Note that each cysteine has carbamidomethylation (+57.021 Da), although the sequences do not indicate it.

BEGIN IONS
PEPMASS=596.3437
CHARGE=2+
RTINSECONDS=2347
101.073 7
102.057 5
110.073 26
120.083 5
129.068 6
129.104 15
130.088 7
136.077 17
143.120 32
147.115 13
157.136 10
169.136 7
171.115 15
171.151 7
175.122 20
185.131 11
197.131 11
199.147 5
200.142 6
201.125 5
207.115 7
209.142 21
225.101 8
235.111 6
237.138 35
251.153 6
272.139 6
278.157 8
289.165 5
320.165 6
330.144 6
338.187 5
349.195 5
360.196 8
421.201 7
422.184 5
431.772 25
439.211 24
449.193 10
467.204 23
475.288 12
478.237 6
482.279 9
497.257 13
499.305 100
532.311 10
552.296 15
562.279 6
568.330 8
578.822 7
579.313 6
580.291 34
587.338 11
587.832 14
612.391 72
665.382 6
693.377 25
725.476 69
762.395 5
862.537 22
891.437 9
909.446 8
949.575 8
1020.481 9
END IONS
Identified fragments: a2 101.073 | Imm-H 110.073 | b2 129.068 | y1 175.122 | b3-H2O 225.101 | internal-HL 251.153 | y2-NH3 272.139 | y2 289.165 | b4 330.144 | b7-H2O²⁺ 338.187 | y7²⁺ 431.772 | a5 439.211 | b5-H2O 449.193 | b5 467.204 | y8²⁺ 475.288 | y4-NH3 482.279 | y4 499.305 | y9²⁺ 532.311 | a6 552.296 | b6-H2O 562.279 | b6 580.291 | prec-H2O²⁺ 587.338 | prec-NH3²⁺ 587.832 | y5 612.391 | a7 665.382 | b7 693.377 | y6 725.476 | y7 862.537 | y8 949.575
Proposed sequence: GANSHLLPINR, 0.99
Explained intensity: 63%
Backbone bonds with an ion: 8 of 10
Specificity: one end was not made by the enzyme
Residues whose order the peaks leave open: G1-A2, P8-I9

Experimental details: Experimental condition: material: bacterial cells; medium: meat simulation medium; time: exponential growth phase. Protease for the digest: trypsin. Which instrument and fragmentation? Q Exactive HF-X and HCD.